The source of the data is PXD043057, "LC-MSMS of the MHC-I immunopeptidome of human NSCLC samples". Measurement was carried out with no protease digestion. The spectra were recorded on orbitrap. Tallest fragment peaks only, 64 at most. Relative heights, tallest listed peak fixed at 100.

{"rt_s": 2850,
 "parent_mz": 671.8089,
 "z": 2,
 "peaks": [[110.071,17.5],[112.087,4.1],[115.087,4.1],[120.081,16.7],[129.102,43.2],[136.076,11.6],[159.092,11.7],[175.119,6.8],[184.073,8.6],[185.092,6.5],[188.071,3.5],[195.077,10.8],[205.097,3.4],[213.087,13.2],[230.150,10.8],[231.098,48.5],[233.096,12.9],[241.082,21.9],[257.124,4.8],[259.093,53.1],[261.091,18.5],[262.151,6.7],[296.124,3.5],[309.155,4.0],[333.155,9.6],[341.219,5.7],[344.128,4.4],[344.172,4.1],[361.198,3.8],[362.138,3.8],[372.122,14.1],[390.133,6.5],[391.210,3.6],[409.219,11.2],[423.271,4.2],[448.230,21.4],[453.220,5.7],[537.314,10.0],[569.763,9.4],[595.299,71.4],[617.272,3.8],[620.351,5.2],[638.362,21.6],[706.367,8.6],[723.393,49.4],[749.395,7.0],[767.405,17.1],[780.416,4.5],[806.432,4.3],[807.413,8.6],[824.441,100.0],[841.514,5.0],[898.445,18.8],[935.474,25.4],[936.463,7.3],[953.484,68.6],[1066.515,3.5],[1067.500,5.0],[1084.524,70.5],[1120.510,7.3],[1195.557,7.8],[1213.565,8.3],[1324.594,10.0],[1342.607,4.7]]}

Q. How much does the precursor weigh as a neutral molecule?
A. 1341.603 Da, where the mass equals 2 times (m/z − 1.00728).

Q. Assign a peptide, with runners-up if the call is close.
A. EEMETKFSRW - very strong

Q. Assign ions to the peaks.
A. 112.087 [R-NH3 immonium], 120.081 [F immonium], 159.092 [W immonium], 205.097 [y1], 230.150 [int(TK)], 231.098 [a2], 233.096 [int(EM-CO)], 241.082 [b2-H2O], 259.093 [b2], 261.091 [int(EM)], 344.172 [y2-NH3], 361.198 [y2], 362.138 [a3], 372.122 [b3-H2O], 390.133 [b3], 391.210 [int(FSR)], 448.230 [y3], 569.763 [b9 2+], 595.299 [y4], 706.367 [y5-NH3], 723.393 [y5], 806.432 [y6-H2O], 807.413 [y6-NH3], 824.441 [y6], 935.474 [y7-H2O], 936.463 [y7-NH3], 953.484 [y7], 1066.515 [y8-H2O], 1067.500 [y8-NH3], 1084.524 [y8], 1120.510 [b9-H2O], 1195.557 [y9-H2O], 1213.565 [y9], 1342.607 [prec]

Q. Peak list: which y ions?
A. y1, y2, y3, y4, y5, y6, y7, y8 and y9.

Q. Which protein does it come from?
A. Myomegalin (PDE4DIP, Q5VU43), residues 563 to 572.

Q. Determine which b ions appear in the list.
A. b2, b3 and b9.

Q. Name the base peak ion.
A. mz=824.441; ion=y6; description=the last 6 residues (TKFSRW), charge 1+